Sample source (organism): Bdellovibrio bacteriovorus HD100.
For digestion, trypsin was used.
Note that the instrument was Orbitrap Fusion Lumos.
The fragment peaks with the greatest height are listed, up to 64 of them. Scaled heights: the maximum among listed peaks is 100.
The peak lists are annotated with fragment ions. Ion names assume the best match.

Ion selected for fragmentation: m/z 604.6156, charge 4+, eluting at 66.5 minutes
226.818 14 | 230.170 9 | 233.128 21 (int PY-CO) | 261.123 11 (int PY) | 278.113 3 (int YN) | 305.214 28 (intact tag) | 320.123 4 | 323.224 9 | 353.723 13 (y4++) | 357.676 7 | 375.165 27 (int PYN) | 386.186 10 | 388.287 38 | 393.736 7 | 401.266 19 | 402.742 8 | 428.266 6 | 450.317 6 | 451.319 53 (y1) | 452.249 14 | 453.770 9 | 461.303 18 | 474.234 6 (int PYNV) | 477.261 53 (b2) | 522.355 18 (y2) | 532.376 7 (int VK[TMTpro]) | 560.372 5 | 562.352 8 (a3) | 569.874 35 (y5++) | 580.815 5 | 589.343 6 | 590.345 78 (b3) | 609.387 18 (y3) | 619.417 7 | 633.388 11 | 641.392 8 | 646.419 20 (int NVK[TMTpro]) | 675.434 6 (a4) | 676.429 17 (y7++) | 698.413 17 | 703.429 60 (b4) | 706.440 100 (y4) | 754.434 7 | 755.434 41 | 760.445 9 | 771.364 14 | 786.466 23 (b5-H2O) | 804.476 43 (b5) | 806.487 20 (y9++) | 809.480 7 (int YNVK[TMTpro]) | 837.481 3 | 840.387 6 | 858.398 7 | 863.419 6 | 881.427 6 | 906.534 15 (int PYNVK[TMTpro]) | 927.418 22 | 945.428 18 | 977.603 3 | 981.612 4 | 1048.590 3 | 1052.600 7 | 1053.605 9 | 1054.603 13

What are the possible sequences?
[TMTpro]-GDILTPYNVK[TMTpro]PSAK[TMTpro] - 99%

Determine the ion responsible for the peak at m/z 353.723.
The ion observed at m/z 353.723 is y4++. It represents the last 4 residues (PSAK), charge 2+.